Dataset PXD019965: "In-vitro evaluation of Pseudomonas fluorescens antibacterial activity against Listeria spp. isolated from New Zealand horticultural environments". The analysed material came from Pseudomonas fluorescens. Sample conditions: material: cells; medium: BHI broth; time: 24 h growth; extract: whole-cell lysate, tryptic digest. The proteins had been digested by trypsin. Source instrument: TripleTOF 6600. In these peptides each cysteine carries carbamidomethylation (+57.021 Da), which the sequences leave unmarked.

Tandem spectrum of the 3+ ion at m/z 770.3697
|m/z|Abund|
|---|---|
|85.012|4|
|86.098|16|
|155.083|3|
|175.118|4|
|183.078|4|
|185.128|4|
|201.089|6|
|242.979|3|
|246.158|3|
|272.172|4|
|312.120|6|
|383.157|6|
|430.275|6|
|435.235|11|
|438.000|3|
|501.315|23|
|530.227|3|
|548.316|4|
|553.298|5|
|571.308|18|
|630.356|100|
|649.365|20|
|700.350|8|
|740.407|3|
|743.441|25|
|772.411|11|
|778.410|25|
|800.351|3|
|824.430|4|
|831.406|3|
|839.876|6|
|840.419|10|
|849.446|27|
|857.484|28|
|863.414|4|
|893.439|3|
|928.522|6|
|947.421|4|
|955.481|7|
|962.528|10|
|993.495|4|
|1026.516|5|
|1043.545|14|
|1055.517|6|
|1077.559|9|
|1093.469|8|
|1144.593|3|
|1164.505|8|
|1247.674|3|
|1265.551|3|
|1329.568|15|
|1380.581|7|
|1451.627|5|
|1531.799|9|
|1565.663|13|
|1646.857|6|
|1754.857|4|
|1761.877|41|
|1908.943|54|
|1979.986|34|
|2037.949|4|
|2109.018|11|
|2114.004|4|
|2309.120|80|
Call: EAEAFDDQRGLDLAETIYPR
Posterior probability: 50%
Could also be: EAEAFDDQRGLDLAETLYPR (confidence 50%)
Measured neutral mass: 2308.087 Da
Labelled peaks (first sequence): L/I immonium (86.098), y1 (175.118), b2-H2O (183.078), b2 (201.089), y2 (272.172), b3-H2O (312.120), b4-H2O (383.157), y3 (435.235), b5-H2O (530.227), y4 (548.316), y5 (649.365), y6 (778.410), y7 (849.446), y8 (962.528), y9 (1077.559), y11 (1247.674), b12-H2O (1329.568), y13 (1531.799), y14 (1646.857), y15 (1761.877), y16 (1908.943), y17 (1979.986), b18 (2037.949), y18 (2109.018)
Probably mixed in: ALTDGIEYDDATDANIEAALAR, 3+, precursor 770.04. Ions: b2 (185.128), y2 (246.158), y4 (430.275), y5 (501.315), b6 (571.308), y6 (630.356), b7 (700.350), y7 (743.441), y8 (857.484), b8 (863.414), y9 (928.522), y10 (1043.545), b10 (1093.469), y11 (1144.593), b11 (1164.505), b12 (1265.551), b13 (1380.581), b15 (1565.663)